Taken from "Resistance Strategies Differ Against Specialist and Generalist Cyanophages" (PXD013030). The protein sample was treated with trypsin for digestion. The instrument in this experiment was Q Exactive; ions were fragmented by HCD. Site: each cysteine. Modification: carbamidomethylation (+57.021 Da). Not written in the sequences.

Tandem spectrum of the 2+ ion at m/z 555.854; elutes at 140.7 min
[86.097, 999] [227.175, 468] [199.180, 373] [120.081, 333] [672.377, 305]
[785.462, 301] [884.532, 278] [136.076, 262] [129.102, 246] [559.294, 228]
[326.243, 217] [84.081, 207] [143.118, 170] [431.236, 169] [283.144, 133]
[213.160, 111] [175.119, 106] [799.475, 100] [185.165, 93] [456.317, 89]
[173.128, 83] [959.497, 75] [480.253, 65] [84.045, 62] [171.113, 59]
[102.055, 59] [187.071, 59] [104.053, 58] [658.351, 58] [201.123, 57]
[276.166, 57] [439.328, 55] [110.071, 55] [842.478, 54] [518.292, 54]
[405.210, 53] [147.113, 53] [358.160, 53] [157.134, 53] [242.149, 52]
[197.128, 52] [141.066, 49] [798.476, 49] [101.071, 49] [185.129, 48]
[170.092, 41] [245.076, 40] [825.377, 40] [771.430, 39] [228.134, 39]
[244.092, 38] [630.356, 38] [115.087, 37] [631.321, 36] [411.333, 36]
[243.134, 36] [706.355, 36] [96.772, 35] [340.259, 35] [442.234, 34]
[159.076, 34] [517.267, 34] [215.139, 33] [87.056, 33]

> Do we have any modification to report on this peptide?
Negative.

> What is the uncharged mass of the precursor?
Mass (neutral) 1109.693 Da, computed as (m/z − 1.00728) × 2.

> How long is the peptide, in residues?
Number of residues: 10.

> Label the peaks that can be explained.
- immonium Q-NH3, 84.05
- immonium L/I, 86.10
- immonium Q, 101.07
- y1, 175.12
- int LV-CO, 185.17
- a2, 199.18
- int LV, 213.16
- b2, 227.18
- int LQ, 242.15
- b3, 326.24
- a4, 411.33
- y4, 431.24
- b4, 439.33
- y5, 559.29
- y6, 672.38
- y7, 785.46
- y8, 884.53

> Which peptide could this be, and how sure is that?
ILVLLQGQAR 99%

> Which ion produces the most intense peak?
The peak at m/z 86.097 comes from immonium L/I, that is, the immonium ion of leucine or isoleucine.